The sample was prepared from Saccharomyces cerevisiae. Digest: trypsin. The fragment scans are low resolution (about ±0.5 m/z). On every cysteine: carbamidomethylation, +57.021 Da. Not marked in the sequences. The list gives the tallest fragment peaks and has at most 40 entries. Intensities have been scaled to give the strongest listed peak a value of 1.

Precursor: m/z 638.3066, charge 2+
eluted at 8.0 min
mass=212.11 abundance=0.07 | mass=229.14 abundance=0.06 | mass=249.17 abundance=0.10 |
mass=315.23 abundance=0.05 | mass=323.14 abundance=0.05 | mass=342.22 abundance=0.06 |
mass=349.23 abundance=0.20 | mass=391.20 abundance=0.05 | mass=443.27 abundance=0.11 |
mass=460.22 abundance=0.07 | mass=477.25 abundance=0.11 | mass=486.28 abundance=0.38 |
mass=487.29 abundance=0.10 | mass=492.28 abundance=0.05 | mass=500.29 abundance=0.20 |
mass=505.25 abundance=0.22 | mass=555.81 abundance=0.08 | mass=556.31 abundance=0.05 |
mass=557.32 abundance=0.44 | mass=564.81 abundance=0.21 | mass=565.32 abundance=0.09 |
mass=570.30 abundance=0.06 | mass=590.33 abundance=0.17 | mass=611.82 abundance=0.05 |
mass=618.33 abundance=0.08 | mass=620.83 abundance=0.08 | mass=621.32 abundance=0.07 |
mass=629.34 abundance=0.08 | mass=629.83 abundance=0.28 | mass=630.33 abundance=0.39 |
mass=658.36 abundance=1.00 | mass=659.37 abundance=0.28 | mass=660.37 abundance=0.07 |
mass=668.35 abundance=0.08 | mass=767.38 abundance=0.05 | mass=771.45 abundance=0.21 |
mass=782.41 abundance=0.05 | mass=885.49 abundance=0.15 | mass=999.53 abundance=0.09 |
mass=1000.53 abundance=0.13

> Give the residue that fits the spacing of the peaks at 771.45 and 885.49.
The observed gap, 114.04, agrees with the residue mass of asparagine (N), 114.04.

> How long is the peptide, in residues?
Number of residues: 11.

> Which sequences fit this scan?
FENNITAHSSR
Confidence: confident

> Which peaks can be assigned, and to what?
249.17 → a2
349.23 → y3
391.20 → b3
443.27 → y8^2
477.25 → a4
486.28 → y4
500.29 → y9^2
505.25 → b4
555.81 → y10-H2O^2
557.32 → y5
564.81 → y10^2
590.33 → a5
618.33 → b5
629.34 → precursor-H2O^2
658.36 → y6
659.37 → y6 13C
771.45 → y7
885.49 → y8
999.53 → y9

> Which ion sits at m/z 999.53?
The signal at m/z 999.53 is annotated y9: the last 9 residues (NNITAHSSR), charge 1+.

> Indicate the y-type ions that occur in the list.
y3, y4, y5, y6, y7, y8, y9 and y10.

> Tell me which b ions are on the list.
b3, b4 and b5.

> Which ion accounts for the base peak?
The ion y6 accounts for m/z 658.36: the last 6 residues (TAHSSR), charge 1+.